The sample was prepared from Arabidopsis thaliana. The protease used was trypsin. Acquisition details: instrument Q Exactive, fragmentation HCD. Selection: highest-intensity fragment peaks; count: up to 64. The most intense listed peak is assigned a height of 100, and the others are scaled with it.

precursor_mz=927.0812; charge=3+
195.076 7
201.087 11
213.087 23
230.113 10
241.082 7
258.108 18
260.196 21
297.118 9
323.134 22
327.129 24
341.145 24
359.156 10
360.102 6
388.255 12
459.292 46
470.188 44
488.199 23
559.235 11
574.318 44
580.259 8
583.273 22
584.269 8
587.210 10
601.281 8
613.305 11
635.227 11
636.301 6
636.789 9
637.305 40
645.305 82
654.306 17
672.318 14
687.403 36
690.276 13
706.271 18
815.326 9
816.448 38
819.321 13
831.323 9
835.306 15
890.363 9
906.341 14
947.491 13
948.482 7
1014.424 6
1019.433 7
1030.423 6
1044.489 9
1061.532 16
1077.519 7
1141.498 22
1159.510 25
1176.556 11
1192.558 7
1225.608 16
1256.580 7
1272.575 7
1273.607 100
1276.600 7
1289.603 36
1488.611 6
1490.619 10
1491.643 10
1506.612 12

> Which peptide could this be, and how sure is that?
ETQELAKDEDM[+15.9949]AEPDNMEIDAQIK, secure

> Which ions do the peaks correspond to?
[(260.196, "y2"), (388.255, "y3"), (459.292, "y4"), (574.318, "y5"), (687.403, "y6"), (816.448, "y7"), (947.491, "y8"), (1061.532, "y9"), (1176.556, "y10"), (1273.607, "y11"), (637.305, "y11++"), (359.156, "b3"), (488.199, "b4"), (601.281, "b5"), (672.318, "b6"), (1044.489, "b9"), (1159.510, "b10"), (580.259, "b10++"), (1506.612, "b13"), (1256.580, "y11-NH3"), (213.087, "b2-H2O"), (341.145, "b3-H2O"), (470.188, "b4-H2O"), (583.273, "b5-H2O"), (654.306, "b6-H2O"), (1141.498, "b10-H2O"), (1488.611, "b13-H2O"), (201.087, "internal AE"), (230.113, "internal TQ"), (258.108, "internal QE"), (327.129, "internal PDN"), (360.102, "internal DED"), (587.210, "internal PDNME")]

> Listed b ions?
b3, b4, b5, b6, b9, b10 and b13.

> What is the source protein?
DEK domain-containing chromatin-associated protein 3 (DEK3, Q9SUA1), residues 36 to 59 (shared; other genes: 3).

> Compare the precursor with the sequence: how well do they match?
The computed m/z is 927.0810; the error is therefore +0.2 ppm.